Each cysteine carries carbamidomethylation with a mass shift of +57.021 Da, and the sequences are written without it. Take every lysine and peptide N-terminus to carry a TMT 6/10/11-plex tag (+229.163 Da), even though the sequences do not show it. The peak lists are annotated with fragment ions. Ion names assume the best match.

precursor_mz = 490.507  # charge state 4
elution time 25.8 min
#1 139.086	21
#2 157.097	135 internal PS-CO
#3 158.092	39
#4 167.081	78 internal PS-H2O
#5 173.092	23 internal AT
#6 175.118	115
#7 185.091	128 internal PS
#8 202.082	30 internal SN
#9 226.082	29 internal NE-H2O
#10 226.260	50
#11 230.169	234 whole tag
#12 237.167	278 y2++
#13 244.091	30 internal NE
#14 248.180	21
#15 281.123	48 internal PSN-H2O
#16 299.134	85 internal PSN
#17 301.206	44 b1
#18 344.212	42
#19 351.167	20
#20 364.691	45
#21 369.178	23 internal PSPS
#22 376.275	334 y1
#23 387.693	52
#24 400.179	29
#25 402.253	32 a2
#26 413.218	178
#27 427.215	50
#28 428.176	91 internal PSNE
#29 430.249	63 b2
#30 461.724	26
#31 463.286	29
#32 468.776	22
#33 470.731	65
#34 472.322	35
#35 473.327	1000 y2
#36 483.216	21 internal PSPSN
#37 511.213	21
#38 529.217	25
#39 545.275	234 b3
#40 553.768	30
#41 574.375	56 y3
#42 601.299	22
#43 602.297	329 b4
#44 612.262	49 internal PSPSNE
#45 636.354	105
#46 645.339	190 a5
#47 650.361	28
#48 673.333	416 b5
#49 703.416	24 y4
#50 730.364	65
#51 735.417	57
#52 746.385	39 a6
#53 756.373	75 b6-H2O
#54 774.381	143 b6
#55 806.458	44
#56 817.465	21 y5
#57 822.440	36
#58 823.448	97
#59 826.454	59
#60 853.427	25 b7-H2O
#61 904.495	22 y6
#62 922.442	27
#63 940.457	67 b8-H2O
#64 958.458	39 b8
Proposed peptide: AEDGATPSPSNETPK - 99%
Modified residues: only the fixed ones; Formula: C77[13C]8H137N19[15N]2O31; Bond coverage: 13 of 14; Protein's organism: Homo sapiens

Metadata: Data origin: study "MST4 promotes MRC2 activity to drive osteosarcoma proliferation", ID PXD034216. This one is from Homo sapiens. Sample conditions: strain: SaOS-2; material: osteosarcoma cells; tmt mix: MST4 overexpression and empty vector control, three replicates each. The digestion used trypsin. Note that the data were acquired on Orbitrap Fusion with HCD fragmentation.